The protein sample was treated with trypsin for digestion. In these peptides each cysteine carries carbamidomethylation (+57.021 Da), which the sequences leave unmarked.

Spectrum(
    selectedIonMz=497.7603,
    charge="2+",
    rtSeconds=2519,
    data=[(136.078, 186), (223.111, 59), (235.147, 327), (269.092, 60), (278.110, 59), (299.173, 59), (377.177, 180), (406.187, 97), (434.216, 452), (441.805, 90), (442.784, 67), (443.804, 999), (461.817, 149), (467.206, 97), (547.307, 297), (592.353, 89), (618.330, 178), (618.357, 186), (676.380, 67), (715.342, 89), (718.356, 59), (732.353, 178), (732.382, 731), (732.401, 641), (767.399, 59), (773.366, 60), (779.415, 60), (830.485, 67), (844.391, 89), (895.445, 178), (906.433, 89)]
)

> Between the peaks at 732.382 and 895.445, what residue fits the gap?
The interval measures 163.063 and matches tyrosine (Y), residue mass 163.063.

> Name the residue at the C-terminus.
Arginine [R].

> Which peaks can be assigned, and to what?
{"136.078": "Imm-Y", "235.147": "a2", "299.173": "int. NAI", "377.177": "b3", "434.216": "y3", "547.307": "y4", "618.330": "y5", "715.342": "y6-NH3", "732.382": "y6", "895.445": "y7"}

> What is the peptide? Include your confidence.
{"VYNAIVCR": "99%"}

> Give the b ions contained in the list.
b3.